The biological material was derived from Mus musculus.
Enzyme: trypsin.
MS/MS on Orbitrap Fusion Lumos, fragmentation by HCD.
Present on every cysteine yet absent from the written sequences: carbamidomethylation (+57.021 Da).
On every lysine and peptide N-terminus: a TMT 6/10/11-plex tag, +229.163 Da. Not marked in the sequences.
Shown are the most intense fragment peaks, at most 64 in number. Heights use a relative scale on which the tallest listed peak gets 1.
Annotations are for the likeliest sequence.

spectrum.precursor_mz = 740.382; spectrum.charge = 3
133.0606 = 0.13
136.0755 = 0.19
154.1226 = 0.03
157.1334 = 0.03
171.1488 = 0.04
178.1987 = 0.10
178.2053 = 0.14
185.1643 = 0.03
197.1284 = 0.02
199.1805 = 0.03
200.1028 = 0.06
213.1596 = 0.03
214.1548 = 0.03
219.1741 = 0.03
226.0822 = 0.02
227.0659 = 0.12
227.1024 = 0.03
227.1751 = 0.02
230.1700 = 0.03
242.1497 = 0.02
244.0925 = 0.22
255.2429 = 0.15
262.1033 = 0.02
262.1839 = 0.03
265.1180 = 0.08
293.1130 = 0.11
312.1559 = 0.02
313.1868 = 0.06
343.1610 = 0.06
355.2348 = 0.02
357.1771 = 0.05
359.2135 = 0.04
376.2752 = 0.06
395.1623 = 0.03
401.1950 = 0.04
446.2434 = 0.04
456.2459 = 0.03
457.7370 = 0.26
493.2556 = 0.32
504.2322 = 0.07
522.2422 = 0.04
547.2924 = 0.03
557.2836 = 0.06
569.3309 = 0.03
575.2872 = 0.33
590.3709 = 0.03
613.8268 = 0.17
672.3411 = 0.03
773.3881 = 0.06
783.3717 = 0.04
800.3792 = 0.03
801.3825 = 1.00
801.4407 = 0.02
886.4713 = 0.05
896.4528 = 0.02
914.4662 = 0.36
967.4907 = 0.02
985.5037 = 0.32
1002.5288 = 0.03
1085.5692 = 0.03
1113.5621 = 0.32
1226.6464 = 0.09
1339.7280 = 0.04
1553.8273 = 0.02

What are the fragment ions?
y(1) +N: 133.0606
y(2) +E: 262.1033
b(1) +E: 359.2135
b(2) +S: 446.2434
b(3) +E: 575.2872
b(4) +P: 672.3411
b(5) +E: 801.3825
b(6) +L: 914.4662
b(7) +A: 985.5037
b(8) +Q: 1113.5621
b(9) +L: 1226.6464
b(10) +L: 1339.7280
b(12) +VD: 1553.8273
y(2)-H2O: 244.0925
b(5)-H2O: 783.3717
b(6)-H2O: 896.4528
b(7)-H2O: 967.4907
a(3): 547.2924
a(5): 773.3881
a(6): 886.4713
a(8): 1085.5692
int LV-CO: 185.1643
int LL-CO: 199.1805
int AQ: 200.1028
int LV: 213.1596
int QL-CO: 214.1548
int EP: 227.1024
int LL: 227.1751
int QL: 242.1497
int YE-CO: 265.1180
int YE: 293.1130
int LAQ: 313.1868
int VDQ: 343.1610
int QLL: 355.2348
int DQI: 357.1771
int LVDQ: 456.2459
imm. Y: 136.0755
tag ion: 230.1700

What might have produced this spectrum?
- ESEPELAQLLVDQIYEN, probability 0.99

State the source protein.
Heat shock protein 75 kDa, mitochondrial (Trap1, Q9CQN1), residues 661 to 677.